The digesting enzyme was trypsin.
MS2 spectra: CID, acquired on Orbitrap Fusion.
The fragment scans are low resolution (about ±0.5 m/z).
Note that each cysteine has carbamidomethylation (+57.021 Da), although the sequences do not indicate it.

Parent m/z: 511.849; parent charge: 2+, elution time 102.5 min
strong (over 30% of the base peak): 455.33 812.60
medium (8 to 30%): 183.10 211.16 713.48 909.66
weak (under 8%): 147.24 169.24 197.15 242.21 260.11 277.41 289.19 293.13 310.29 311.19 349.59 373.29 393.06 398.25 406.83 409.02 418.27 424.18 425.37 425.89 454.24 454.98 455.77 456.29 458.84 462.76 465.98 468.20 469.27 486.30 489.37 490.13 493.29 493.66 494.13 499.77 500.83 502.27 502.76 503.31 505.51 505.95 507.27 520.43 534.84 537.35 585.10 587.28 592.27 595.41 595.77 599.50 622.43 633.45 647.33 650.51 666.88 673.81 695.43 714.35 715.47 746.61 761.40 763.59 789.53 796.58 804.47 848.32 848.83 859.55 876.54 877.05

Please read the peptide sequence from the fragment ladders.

From precursor m/z 511.849 and charge 2+, the neutral mass comes to 1021.683 Da.

From the C-terminus, the y series, with water plus one proton (19.018) as its origin:
y1 147.24: +128.22 = K/Q
y2 260.11: +112.87 = L/I
y3 373.29: +113.18 = L/I
y4 486.30: +113.01 = L/I
y5 599.50: +113.20 = L/I
y6 713.48: +113.98 = N
y7 812.60: +99.12 = V
y8 909.66: +97.06 = P
The whole peptide (MH+) lies 113.03 above the last y ion, matching L/I

b series, N-terminal end first, starting from the mass of a proton (1.007):
b2 211.16: +210.15 = a gap that may be L/I + P (this step gives no order)
b3 310.29: +99.13 = V
b4 424.18: +113.89 = N
b5 537.35: +113.17 = L/I
b6 650.51: +113.16 = L/I
b7 763.59: +113.08 = L/I
b8 876.54: +112.95 = L/I
Last b ion to MH+ minus water: 128.14 = K/Q

For the matched peptide, LPVNLLLLK, the calculated mass is 1021.690 Da. The masses do not tell L from I or K from Q, so that choice is not read from the ladders.

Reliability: high
Peaks accounted for: 147.24 [y1]; 260.11 [y2]; 373.29 [y3]; 486.30 [y4]; 599.50 [y5]; 713.48 [y6]; 812.60 [y7]; 406.83 [y7^2]; 909.66 [y8]; 455.33 [y8^2]; 211.16 [b2]; 310.29 [b3]; 424.18 [b4]; 537.35 [b5]; 650.51 [b6]; 763.59 [b7]; 876.54 [b8]; 469.27 [y4-NH3]; 746.61 [b7-NH3]; 859.55 [b8-NH3]; 183.10 [a2]; 714.35 [y6 isotope]